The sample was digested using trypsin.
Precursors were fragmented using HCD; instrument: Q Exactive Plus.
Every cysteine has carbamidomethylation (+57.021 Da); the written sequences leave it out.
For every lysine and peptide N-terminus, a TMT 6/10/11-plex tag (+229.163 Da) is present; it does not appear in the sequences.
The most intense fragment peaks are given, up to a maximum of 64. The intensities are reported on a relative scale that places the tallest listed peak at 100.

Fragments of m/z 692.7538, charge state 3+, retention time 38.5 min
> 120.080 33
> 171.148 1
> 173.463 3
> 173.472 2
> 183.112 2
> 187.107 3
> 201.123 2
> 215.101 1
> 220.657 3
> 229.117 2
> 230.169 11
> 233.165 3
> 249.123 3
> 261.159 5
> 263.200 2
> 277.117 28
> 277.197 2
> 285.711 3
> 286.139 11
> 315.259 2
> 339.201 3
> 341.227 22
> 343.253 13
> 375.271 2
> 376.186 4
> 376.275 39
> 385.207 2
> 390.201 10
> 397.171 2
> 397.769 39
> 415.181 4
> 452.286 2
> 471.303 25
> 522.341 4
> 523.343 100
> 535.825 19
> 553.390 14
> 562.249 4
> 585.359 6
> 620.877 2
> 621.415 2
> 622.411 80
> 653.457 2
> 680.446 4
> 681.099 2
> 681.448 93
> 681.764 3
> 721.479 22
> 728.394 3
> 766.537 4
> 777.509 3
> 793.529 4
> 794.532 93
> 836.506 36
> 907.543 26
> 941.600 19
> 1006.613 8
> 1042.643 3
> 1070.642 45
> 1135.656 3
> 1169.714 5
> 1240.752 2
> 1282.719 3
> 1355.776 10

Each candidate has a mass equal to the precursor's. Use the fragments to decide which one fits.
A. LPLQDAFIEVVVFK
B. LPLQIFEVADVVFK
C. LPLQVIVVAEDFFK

B, namely LPLQIFEVADVVFK. How many b and y ions match? 8 for A, 18 for B and 5 for C.

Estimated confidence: high, 99%
Labelled peaks: [(120.080, "immonium F"), (187.107, "internal DV-CO"), (201.123, "internal EV-CO"), (215.101, "internal DV"), (229.117, "internal EV"), (230.169, "intact tag"), (233.165, "internal IF-CO"), (249.123, "internal FE-CO"), (261.159, "internal IF"), (277.117, "internal FE"), (286.139, "internal VAD"), (315.259, "a(1)"), (339.201, "internal PLQ"), (343.253, "b(1)"), (376.186, "internal FEV"), (376.275, "y(1)"), (385.207, "internal VADV"), (390.201, "internal IFE"), (415.181, "internal EVAD"), (452.286, "internal PLQI"), (523.343, "y(2)"), (553.390, "b(3)"), (622.411, "y(3)"), (653.457, "a(4)"), (681.448, "b(4)"), (721.479, "y(4)"), (728.394, "internal PLQIFE"), (766.537, "a(5)"), (777.509, "b(5)-NH3"), (794.532, "b(5)"), (836.506, "y(5)"), (907.543, "y(6)"), (941.600, "b(6)"), (1006.613, "y(7)"), (1042.643, "a(7)"), (1070.642, "b(7)"), (1135.656, "y(8)"), (1169.714, "b(8)"), (1240.752, "b(9)"), (1282.719, "y(9)"), (1355.776, "b(10)")]